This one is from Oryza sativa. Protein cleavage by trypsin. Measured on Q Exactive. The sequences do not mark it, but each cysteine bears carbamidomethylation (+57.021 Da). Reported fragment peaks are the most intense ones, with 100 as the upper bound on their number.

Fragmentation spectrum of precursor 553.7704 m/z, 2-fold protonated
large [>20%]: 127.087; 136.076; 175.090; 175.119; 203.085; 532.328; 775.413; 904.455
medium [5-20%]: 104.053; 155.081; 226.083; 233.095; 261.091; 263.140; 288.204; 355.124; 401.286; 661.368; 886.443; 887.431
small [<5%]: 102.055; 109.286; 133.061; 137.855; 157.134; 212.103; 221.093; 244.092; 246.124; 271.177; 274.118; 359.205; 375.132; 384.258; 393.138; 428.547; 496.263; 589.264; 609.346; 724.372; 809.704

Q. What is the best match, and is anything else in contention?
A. AMENEMLLR 0.99

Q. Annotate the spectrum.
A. a2 = 175.09; y7 = 904.46; y1 = 175.12; y6 = 775.41; b2 = 203.09; y4 = 532.33; y3 = 401.29; y2 = 288.20; imm M = 104.05; y7-17 = 887.43; y5 = 661.37; y7-18 = 886.44; int. EN-18 = 226.08; int. ME = 261.09; int. ME-28 = 233.10; imm E = 102.06; y2-17 = 271.18; int. MEN = 375.13; y3-17 = 384.26; int. EN = 244.09
Further peaks fit a co-eluting peptide: YGAGIGPGVYDIHSPR (3+, m/z 553.61): b2 = 221.09; y3 = 359.21; y4 = 496.26; y5 = 609.35; y6 = 724.37